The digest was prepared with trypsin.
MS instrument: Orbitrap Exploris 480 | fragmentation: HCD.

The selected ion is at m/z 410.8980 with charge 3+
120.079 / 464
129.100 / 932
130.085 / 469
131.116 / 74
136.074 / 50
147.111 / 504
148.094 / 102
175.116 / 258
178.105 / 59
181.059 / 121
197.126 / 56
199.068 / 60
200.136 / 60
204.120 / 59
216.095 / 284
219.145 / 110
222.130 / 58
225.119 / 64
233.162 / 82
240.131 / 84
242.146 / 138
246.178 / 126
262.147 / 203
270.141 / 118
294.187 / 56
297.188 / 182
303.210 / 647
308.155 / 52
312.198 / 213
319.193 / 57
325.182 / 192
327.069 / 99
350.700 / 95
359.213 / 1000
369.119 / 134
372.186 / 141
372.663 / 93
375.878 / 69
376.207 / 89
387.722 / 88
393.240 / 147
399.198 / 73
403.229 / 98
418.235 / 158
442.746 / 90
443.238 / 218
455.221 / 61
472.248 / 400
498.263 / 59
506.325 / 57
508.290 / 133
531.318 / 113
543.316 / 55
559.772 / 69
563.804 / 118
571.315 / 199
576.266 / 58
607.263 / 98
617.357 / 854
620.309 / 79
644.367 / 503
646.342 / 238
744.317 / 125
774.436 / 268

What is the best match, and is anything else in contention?
SQLQKDIDKR
Match confidence: 99%

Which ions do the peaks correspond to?
175.116 = y1, 303.210 = y2, 418.235 = y3, 531.318 = y4, 646.342 = y5, 774.436 = y6, 387.722 = y6(2+), 508.290 = y8(2+), 216.095 = b2, 442.746 = y7-18(2+), 443.238 = y7-17(2+), 563.804 = y9-17(2+), 199.068 = b2-17

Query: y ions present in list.
y1, y2, y3, y4, y5, y6 and y8.

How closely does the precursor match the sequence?
The theoretical m/z is 410.8982, which gives an error of -0.5 ppm.